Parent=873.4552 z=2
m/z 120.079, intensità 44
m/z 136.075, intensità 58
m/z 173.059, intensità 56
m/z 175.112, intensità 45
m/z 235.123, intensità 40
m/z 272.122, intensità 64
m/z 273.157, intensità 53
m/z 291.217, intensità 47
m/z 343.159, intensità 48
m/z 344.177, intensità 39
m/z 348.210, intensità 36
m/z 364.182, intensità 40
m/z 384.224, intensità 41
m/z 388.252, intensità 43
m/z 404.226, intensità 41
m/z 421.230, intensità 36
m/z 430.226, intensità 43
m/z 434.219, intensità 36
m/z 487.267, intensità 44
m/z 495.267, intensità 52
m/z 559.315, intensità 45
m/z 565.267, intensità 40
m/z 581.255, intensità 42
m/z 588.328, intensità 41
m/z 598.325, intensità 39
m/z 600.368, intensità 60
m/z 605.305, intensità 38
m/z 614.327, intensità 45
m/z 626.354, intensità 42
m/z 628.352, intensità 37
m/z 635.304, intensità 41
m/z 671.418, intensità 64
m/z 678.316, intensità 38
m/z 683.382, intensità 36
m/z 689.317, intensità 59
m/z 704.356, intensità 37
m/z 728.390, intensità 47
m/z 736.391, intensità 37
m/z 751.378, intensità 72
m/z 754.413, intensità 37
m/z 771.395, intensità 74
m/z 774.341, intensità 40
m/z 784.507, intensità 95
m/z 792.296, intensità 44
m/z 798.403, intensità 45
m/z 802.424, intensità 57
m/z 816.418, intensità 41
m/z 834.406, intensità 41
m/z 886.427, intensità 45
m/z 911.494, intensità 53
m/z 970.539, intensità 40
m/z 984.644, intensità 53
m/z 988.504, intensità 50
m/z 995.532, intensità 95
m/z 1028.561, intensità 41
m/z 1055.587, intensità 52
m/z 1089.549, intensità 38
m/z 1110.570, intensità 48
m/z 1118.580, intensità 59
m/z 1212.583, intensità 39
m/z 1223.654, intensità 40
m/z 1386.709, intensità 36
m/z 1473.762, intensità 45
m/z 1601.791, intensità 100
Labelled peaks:
* 995.532 = y9
* 751.378 = b5
* 136.075 = Imm-Y
* 495.267 = a3
* 1110.570 = y10
* 1473.762 = y13
* 1223.654 = y11
* 1386.709 = y12
Rank 1: (itraq4)-QSYLDYAMSVIVGR, 90%
Elemental formula: C75[13C]3H124N19[15N]O23S | Precursor mass error: +1.1 ppm | Bonds covered: 5 of 13 | Measured neutral mass: 1744.896 Da | Order taken from the database: Y6-R14

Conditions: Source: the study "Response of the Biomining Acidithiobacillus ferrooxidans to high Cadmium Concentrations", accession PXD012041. This sample is of Acidithiobacillus ferrooxidans ATCC 53993 origin. Experimental condition: strain: ATCC 53993; material: cells; itraq mix: control (114), adapted to 100 mM CdSO4 (115), 60 min shock in 75 mM CdSO4 (116). Protein cleavage by trypsin. Acquisition was done on TripleTOF 5600.